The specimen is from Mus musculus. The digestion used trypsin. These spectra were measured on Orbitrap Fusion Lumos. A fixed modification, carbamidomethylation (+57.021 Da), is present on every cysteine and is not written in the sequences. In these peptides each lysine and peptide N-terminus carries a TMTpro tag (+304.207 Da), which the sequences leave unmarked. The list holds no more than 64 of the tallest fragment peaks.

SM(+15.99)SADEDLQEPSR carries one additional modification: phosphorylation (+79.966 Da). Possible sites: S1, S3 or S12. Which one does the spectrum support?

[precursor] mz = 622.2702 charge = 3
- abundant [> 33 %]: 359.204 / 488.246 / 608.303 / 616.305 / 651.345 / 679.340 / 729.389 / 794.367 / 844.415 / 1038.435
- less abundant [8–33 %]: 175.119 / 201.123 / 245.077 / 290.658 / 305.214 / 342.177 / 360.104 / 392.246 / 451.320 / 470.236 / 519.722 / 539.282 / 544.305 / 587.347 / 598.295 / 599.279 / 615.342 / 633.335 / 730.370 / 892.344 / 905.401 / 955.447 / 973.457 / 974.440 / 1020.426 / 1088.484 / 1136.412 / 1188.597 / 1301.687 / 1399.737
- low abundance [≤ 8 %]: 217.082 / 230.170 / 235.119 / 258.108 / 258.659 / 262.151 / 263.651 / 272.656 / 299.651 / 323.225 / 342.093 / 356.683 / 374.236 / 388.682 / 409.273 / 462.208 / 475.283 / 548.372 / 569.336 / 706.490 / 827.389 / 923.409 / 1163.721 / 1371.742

Fits S3, not S1: b1 at 392.246 and b2 at 539.282. The modification must be on S3, not on S12, to fit y3 at 359.204, y5 at 616.305 and y7 at 844.415. S3 carries the modification: SM(+15.99)S(+79.97)ADEDLQEPSR.

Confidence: very high, 99%
Fragment annotation: 359.204 -> y3, 616.305 -> y5, 794.367 -> b5-H3PO4, 608.303 -> b3-H3PO4, 844.415 -> y7, 729.389 -> y6, 488.246 -> y4, 679.340 -> b4-H3PO4, 1038.435 -> b7-H3PO4, 1088.484 -> y9, 392.246 -> b1, 599.279 -> y5-NH3, 973.457 -> y8, 175.119 -> y1, 342.177 -> y3-NH3, 245.077 -> DE internal, 305.214 -> intact tag, 360.104 -> DED internal, 470.236 -> y4-H2O, 955.447 -> y8-H2O, 1136.412 -> b7, 539.282 -> b2, 598.295 -> y5-H2O, 892.344 -> b5, 356.683 -> y6-NH3 2+, 475.283 -> b2-CH4SO, 258.108 -> QE internal, 217.082 -> DE-CO internal, 262.151 -> y2, 299.651 -> y5-H2O 2+, 342.093 -> DED-H2O internal, 827.389 -> y7-NH3, 923.409 -> b6-H3PO4